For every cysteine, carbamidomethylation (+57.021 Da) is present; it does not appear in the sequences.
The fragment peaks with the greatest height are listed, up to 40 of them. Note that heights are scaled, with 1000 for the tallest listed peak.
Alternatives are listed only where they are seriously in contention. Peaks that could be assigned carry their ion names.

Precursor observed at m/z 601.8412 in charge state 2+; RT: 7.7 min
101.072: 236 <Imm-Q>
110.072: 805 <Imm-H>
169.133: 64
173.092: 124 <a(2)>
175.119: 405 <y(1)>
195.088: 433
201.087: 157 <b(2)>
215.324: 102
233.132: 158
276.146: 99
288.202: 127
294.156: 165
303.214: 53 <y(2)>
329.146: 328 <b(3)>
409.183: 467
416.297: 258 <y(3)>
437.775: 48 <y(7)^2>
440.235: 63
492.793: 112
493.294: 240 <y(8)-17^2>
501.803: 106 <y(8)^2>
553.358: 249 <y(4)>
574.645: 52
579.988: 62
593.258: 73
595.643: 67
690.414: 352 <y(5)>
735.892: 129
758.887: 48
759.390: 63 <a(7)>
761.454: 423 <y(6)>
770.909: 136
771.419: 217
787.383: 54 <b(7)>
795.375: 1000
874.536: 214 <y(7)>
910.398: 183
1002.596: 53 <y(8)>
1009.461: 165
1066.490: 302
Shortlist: {"AEQIAHHLKR": 0.99}
Chemical formula: C52H87N19O14 | Calculated mass: 1201.6680 Da | Intensity explained: 50% | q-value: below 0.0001
Apparently also in the isolation window: HGVDPEEAGHR, 2+, precursor 602.28. Ions: b(2) 195.088, b(3) 294.156, b(4) 409.183, y(4) 440.235, y(7) 795.375, y(8) 910.398, y(10) 1066.490

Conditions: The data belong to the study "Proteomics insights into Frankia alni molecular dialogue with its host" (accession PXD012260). Organism(s): Frankia alni ACN14a. Sample details: strain: ACN14a. Protease for the digest: trypsin. The data come from Q Exactive.